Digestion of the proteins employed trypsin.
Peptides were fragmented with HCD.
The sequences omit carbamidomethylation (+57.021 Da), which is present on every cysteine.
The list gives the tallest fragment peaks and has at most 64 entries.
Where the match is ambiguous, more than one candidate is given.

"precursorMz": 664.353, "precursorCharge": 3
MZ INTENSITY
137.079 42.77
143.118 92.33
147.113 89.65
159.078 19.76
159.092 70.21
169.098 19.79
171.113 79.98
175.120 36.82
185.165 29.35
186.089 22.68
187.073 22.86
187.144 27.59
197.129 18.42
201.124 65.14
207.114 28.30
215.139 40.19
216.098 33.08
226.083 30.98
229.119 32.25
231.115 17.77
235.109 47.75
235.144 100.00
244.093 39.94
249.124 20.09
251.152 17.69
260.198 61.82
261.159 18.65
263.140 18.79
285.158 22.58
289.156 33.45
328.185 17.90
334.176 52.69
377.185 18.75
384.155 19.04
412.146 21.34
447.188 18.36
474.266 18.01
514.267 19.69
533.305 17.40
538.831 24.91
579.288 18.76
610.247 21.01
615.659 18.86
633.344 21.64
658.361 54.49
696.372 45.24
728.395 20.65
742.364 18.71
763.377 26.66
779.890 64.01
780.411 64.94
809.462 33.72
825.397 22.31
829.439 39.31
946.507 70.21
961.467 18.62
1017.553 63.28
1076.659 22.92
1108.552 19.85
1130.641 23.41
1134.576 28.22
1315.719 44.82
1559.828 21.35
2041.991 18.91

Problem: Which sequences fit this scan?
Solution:
1. VAYVNEGGALAHLYSWLK - very strong, 99%

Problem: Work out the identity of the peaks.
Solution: 143.12: a2+; 147.11: y1+; 159.08: int EG-CO; 159.09: Imm-W; 171.11: b2+; 186.09: int GGA; 187.07: int EG; 207.11: int AY-CO; 216.10: int NE-CO; 226.08: int NE-H2O; 235.11: int AY; 235.14: int YV-CO; 244.09: int NE; 251.15: int HL; 260.20: y2+; 263.14: int YV; 334.18: b3+; 377.19: int YVN; 533.31: y4+; 658.36: y12++; 696.37: y5+; 809.46: y6+; 829.44: y15++; 946.51: y7+; 1017.55: y8+; 1130.64: y9+; 1315.72: y12+